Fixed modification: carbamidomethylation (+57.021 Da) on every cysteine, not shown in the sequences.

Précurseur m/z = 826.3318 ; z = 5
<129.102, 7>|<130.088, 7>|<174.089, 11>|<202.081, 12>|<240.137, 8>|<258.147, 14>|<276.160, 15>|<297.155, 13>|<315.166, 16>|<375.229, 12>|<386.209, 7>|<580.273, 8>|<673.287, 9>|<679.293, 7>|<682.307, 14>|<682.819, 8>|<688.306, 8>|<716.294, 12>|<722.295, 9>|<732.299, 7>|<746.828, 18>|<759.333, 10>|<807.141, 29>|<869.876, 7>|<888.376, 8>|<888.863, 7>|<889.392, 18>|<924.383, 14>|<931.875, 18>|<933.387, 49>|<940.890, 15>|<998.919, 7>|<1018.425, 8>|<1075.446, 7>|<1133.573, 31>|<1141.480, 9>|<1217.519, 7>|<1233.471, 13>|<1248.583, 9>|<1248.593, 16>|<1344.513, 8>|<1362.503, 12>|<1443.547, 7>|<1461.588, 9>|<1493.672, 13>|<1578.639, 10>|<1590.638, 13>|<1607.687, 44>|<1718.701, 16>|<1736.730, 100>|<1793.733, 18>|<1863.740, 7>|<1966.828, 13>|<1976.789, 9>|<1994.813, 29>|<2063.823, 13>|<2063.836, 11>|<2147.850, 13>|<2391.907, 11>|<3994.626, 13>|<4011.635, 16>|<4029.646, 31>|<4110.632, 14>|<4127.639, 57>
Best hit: NSIAGHGHDHDHGQDTGGSNS[+79.9663]TEEDEDDAAMREAEVEK
Certainty: 75%
Could also be: NSIAGHGHDHDHGQDTGGSNST[+79.9663]EEDEDDAAMREAEVEK 20%
Positional isomers that this scan does not fully resolve.
Identified fragments (best match): 1736.730: b17, 4127.639: precursor, 933.387: y16++, 1607.687: y14, 1133.573: y10, 1994.813: b20, 889.392: b9, 1793.733: b18, 746.828: y13++, 931.875: b19-H2O++, 315.166: b3, 1718.701: b17-H2O, 1248.593: y11, 276.160: y2, 940.890: b19++, 682.307: y12++, 258.147: y2-H2O, 924.383: y16-H2O++, 1590.638: y14-NH3, 297.155: b3-H2O, 1966.828: y17, 202.081: b2, 375.229: y3, 2063.836: b21-H3PO4, 2391.907: b23, 174.089: a2, 1578.639: b15, 1141.480: b11, 1976.789: b20-H2O, 1018.425: y18-H3PO4++, 580.273: b6, 888.376: b18-H2O++, 129.102: y1-H2O, 888.863: b18-NH3++, 1075.446: y19-H3PO4++, 732.299: b14++, 1863.740: b19-NH3, 386.209: b4, 130.088: y1-NH3

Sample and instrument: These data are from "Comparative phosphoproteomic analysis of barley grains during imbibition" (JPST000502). The sample: organism: Hordeum vulgare; strain: Golden Promise; material: embryo; extract: phosphopeptide enrichment (HAMMOC, titania). Proteins were cut into peptides with trypsin. The experiment used TripleTOF 5600 as its mass spectrometer.